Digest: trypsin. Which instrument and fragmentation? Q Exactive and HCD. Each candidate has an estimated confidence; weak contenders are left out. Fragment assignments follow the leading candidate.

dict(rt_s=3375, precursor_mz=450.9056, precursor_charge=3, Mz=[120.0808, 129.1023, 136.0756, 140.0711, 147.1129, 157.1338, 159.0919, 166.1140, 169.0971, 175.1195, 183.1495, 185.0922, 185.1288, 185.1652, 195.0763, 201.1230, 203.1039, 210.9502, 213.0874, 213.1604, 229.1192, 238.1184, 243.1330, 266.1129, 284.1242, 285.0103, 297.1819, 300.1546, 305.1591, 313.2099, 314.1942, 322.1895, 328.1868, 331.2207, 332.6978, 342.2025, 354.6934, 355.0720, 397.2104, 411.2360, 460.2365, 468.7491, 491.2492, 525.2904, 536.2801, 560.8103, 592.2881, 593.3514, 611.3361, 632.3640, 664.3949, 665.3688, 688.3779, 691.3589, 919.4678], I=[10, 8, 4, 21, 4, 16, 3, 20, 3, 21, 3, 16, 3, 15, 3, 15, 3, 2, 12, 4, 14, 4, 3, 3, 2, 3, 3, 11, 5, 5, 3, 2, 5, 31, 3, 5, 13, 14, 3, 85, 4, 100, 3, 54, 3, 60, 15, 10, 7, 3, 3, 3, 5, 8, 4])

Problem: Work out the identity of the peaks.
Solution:
175.1195: y1
331.2207: y2
166.1140: y2^2
305.1591: y4^2
354.6934: y5^2
411.2360: y6^2
468.7491: y7^2
525.2904: y8^2
560.8103: y9^2
611.3361: y10^2
313.2099: y2-H2O
314.1942: y2-NH3
592.2881: y4-NH3
691.3589: y5-NH3
919.4678: y7-NH3
460.2365: y7-NH3^2
213.0874: b2-H2O
284.1242: b3-H2O
397.2104: b4-H2O
203.1039: a2
157.1338: int(AL-CO)
185.1288: int(AL)
185.1652: int(LV-CO)
201.1230: int(LD-CO)
213.1604: int(LV)
229.1192: int(LD)
300.1546: int(ALD)
328.1868: int(DLV)
342.2025: int(LDL)
491.2492: int(DLVY)
136.0756: Imm-Y

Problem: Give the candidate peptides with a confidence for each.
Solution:
1) ETALDLVYDRR	0.99

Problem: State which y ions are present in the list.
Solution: y1, y2, y4, y5, y6, y7, y8, y9 and y10.

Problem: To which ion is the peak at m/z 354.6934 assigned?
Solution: Peak at m/z 354.6934, assigned y5^2: the last 5 residues (VYDRR), charge 2+.